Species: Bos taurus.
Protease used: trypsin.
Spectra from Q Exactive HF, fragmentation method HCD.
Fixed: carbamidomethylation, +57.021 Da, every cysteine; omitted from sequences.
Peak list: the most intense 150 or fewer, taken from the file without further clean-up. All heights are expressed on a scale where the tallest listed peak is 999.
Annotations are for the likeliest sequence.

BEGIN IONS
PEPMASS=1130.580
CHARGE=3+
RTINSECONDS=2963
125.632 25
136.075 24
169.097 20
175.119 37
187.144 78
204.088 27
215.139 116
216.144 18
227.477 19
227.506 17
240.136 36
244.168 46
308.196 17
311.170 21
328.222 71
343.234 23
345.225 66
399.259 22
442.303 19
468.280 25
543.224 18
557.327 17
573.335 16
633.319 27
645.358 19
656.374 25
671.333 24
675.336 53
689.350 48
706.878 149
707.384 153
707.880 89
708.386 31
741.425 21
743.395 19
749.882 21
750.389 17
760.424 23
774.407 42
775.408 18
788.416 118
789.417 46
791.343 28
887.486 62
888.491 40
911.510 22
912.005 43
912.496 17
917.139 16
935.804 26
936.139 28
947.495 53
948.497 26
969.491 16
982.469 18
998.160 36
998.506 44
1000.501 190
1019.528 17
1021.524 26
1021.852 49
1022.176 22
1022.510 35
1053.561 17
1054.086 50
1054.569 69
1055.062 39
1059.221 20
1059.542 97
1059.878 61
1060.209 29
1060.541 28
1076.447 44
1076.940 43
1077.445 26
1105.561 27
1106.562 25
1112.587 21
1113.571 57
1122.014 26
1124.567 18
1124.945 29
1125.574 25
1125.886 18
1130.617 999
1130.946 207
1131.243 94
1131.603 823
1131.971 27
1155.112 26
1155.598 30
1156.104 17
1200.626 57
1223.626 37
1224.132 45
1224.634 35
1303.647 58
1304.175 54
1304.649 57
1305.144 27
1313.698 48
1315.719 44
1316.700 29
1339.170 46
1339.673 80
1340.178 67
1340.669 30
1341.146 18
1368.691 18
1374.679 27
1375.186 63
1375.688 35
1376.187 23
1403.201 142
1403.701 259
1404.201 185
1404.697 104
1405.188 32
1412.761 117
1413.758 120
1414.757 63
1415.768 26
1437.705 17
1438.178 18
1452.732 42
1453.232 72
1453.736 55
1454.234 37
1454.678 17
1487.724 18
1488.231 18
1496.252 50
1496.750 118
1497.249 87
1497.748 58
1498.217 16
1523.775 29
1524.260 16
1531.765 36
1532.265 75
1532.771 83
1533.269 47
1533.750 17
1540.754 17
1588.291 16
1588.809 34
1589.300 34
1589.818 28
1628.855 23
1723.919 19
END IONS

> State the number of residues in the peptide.
It has 33 residues.

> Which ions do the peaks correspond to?
175.119: y1 +R, 345.225: y3 +VA, 656.374: y6 +PVD, 1059.542: y10, 741.425: y14++, 911.510: y17++ +RPS, 1054.086: y20++ +LGD, 1155.112: y22++ +SD, 1223.626: y23++ +H, 1303.647: y24++ +C, 1339.170: y25++ +A, 1374.679: y26++ +A, 1403.201: y27++ +G, 1452.732: y28++ +V, 1496.252: y29++ +S, 1531.765: y30++ +A, 1588.291: y31++ +L, 215.139: b2 +TL, 328.222: b3 +L, 399.259: b4 +A, 1155.598: y11-NH3, 1487.724: y29-NH3++, 468.280: b5-H2O, 1200.626: b24-H2O++, 187.144: a2, 1124.567: p-H2O+++, 216.144: b2 M+1, 912.005: y17++ M+1, 1060.541: y10 M+1, 1224.132: y23++ M+1, 1224.634: y23++ M+2, 1339.673: y25++ M+1, 1340.178: y25++ M+2, 1340.669: y25++ M+3, 1375.186: y26++ M+1, 1375.688: y26++ M+2, 1376.187: y26++ M+3, 1403.701: y27++ M+1, 1404.201: y27++ M+2, 1404.697: y27++ M+3, 1453.232: y28++ M+1, 1453.736: y28++ M+2, 1454.234: y28++ M+3, 1488.231: y29-NH3++ M+1, 1496.750: y29++ M+1, 1497.249: y29++ M+2, 1497.748: y29++ M+3, 1532.265: y30++ M+1, 1532.771: y30++ M+2, 1533.269: y30++ M+3

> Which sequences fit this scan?
TLLASVGAACHSDLGDRPSPVLLSCGVPVDVAR 99%

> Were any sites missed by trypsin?
Zero.